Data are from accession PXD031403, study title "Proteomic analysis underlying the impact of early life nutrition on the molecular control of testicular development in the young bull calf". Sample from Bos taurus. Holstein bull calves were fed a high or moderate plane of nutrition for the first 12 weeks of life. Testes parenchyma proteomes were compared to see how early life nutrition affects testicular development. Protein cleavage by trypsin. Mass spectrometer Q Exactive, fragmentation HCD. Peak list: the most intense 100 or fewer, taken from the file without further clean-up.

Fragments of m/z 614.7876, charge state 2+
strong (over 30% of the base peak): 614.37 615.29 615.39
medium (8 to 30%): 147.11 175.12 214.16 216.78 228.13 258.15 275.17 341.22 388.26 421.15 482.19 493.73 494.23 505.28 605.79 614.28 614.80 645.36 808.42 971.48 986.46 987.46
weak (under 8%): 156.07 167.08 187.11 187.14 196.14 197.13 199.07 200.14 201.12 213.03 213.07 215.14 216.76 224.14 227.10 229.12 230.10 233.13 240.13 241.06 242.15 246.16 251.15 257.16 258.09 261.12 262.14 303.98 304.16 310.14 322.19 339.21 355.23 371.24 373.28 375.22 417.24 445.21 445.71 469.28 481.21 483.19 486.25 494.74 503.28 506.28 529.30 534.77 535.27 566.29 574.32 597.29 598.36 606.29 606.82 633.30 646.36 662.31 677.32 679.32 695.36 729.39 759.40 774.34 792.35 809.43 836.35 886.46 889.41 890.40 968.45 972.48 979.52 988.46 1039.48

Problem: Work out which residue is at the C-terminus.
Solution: Lysine, i.e. K.

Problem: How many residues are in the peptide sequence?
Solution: Number of residues: 10.

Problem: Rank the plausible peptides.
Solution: C(cam)PYYAAQLDK
Reliability: confident

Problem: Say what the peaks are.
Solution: 808.42 [y(7)], 645.36 [y(6)], 971.48 [y(8)], 147.11 [y(1)], 421.15 [b(3)], 605.79 [parent-H2O 2+], 574.32 [y(5)], 606.29 [parent-H2O 2+ M+1], 534.77 [y(9) 2+], 809.43 [y(7) M+1], 972.48 [y(8) M+1], 262.14 [y(2)], 375.22 [y(3)], 230.10 [a(2)], 836.35 [b(7)-H2O], 646.36 [y(6) M+1], 535.27 [y(9) 2+ M+1], 258.09 [b(2)], 503.28 [y(4)]

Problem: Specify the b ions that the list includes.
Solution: b2 and b3.